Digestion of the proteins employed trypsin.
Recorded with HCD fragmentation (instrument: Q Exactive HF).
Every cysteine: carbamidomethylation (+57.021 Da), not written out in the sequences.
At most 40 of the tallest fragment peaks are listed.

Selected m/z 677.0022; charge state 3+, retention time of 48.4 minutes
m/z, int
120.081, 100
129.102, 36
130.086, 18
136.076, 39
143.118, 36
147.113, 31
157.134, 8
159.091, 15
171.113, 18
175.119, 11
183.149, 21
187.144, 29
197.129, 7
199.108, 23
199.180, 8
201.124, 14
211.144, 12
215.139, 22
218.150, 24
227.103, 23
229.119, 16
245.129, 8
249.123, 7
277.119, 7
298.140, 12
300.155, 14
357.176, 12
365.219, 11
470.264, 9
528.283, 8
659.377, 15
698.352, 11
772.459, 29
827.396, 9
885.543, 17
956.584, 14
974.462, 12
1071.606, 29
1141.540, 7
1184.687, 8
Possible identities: {"TIVWNGPMGVFEFDAFAK": "probable, 90%"}
Mods: none; Precursor mass error: +1.6 ppm; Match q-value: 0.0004; Precursor neutral mass: 2027.985 Da; Residues whose order the peaks leave open: T1-I2, V3-V10, F13-A15
Peak labels: y1 at 147.113 | y2 at 218.150 | y3 at 365.219 | y6 at 698.352 | y7 at 827.396 | y8 at 974.462 | b2 at 215.139 | y1-H2O at 129.102 | y1-NH3 at 130.086 | y2-NH3 at 201.124 | b2-H2O at 197.129 | a2 at 187.144 | internal FE-CO at 249.123 | internal FE at 277.119 | immonium F at 120.081 | immonium W at 159.091